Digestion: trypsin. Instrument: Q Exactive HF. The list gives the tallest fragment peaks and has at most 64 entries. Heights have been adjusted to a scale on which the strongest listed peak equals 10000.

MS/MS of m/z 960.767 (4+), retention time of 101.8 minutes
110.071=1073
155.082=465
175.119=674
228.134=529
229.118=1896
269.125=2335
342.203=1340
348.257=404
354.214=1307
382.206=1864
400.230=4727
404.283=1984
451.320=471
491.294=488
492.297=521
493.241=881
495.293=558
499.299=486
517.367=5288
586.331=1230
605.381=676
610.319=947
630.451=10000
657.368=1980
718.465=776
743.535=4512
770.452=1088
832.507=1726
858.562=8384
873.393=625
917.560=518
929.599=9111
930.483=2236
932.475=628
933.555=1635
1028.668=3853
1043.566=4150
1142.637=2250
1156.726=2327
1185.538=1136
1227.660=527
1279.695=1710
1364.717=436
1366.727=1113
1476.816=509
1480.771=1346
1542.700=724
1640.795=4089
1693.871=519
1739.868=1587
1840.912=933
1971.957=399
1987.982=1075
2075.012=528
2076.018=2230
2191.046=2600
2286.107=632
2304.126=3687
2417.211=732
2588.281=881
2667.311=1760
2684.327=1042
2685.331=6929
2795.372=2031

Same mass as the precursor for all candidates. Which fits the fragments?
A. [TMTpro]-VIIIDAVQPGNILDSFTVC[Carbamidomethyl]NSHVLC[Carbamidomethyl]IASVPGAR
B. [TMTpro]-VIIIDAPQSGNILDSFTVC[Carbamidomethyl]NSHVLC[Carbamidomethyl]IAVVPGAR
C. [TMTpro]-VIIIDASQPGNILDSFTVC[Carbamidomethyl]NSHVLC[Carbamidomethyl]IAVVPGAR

A, which is [TMTpro]-VIIIDAVQPGNILDSFTVC[Carbamidomethyl]NSHVLC[Carbamidomethyl]IASVPGAR. Number of matched b and y ions: 26 for A, 9 for B and 9 for C.

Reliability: secure
Annotated peaks: 110.07 (immonium H), 155.08 (int PG), 175.12 (y1), 228.13 (int VQ), 229.12 (int ID), 269.13 (int PGN), 342.20 (int IID), 382.21 (int VQPG), 400.23 (y4), 404.28 (b1), 495.29 (int PGNIL), 499.30 (y5), 517.37 (b2), 586.33 (y6), 610.32 (int PGNILD), 630.45 (b3), 657.37 (y7), 743.54 (b4), 770.45 (y8), 858.56 (b5), 929.60 (b6), 930.48 (y9), 1028.67 (b7), 1043.57 (y10), 1142.64 (y11), 1156.73 (b8), 1279.70 (y12), 1366.73 (y13), 1480.77 (y14), 1640.80 (y15), 1739.87 (y16), 1840.91 (y17), 1987.98 (y18), 2075.01 (y19), 2286.11 (y21-NH3), 2667.31 (y25-NH3), 2684.33 (y25), 2795.37 (y26-NH3)